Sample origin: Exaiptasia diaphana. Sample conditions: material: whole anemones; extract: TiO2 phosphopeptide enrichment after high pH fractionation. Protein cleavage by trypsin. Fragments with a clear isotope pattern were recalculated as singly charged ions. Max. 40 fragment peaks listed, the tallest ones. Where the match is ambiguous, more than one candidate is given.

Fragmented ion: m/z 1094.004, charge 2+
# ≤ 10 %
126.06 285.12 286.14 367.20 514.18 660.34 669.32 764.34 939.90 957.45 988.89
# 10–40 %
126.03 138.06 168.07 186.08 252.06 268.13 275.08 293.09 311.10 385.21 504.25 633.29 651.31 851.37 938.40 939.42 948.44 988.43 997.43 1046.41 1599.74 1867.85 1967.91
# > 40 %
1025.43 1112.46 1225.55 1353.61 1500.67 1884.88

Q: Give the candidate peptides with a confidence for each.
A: NSTPSTVFQLSSSSMENNTR [99%]

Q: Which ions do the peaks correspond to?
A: internal-STP-18 (268.13) | b3-18 (285.12) | internal-STP (286.14) | internal-PSTV (385.21) | y4 (504.25) | y5 (633.29) | internal-PSTVFQ (660.34) | b7-18 (669.32) | y6 (764.34) | y7 (851.37) | y8 (938.40) | y9 (1025.43) | y10 (1112.46) | y11 (1225.55) | y12 (1353.61) | y13 (1500.67) | y14 (1599.74) | y17-17 (1867.85) | y17 (1884.88) | y18-18 (1967.91)

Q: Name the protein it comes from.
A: AIG1-type G domain-containing protein (A0A913WXA1), residues 32 to 51 (not unique: other genes encoding it, 1).

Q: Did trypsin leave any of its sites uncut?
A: No, none.

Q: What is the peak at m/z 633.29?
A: m/z 633.29 represents y5, namely the last 5 residues (ENNTR), charge 1+.

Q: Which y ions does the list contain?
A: y4, y5, y6, y7, y8, y9, y10, y11, y12, y13, y14 and y17.